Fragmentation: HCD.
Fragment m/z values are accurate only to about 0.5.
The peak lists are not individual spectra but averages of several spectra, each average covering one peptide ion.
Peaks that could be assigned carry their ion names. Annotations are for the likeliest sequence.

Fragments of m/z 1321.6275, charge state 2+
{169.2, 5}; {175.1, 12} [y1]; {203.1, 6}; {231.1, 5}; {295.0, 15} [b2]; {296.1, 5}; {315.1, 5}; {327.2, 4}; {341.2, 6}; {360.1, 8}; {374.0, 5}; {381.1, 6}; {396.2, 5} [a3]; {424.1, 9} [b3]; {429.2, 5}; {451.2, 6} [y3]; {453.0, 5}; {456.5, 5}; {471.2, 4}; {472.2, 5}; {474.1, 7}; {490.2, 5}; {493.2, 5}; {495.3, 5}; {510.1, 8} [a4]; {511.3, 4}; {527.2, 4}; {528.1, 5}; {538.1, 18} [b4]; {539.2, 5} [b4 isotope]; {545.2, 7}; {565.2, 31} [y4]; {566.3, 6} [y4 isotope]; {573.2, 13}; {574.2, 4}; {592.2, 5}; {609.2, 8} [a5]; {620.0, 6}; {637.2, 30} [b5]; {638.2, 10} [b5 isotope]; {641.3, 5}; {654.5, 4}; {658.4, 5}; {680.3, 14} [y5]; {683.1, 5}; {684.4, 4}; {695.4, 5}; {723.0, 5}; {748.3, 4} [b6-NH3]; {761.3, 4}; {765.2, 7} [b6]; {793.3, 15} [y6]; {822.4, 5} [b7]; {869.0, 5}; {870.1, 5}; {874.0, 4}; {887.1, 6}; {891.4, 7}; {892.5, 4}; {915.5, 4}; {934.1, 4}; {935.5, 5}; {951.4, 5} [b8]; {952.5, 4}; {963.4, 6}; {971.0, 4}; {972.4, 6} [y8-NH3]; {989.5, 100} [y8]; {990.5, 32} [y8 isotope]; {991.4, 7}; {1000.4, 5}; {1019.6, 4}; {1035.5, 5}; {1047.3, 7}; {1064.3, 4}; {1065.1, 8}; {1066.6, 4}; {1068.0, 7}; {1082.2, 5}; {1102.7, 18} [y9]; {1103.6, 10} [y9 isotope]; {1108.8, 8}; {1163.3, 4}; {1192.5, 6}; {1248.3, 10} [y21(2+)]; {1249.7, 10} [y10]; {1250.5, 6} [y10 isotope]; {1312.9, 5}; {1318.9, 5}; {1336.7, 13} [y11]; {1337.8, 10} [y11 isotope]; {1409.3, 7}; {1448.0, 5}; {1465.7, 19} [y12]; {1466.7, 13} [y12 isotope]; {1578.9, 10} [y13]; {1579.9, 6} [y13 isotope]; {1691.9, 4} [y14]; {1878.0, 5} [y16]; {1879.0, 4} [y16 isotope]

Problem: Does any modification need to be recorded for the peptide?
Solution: Yes, namely oxidation on M1 and oxidation on M2.

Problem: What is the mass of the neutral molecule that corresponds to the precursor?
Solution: Multiplying (m/z − 1.00728) by 2 gives a neutral mass of 2641.240 Da.

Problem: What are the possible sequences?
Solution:
1. M(ox)M(ox)ENVQGELIESFLPVLDNFER 0.99

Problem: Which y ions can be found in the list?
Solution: y1, y3, y4, y5, y6, y8, y9, y10, y11, y12, y13, y14, y16 and y21.

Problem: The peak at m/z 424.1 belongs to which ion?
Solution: Ion b3 is the peak at m/z 424.1: the first 3 residues (MME), charge 1+.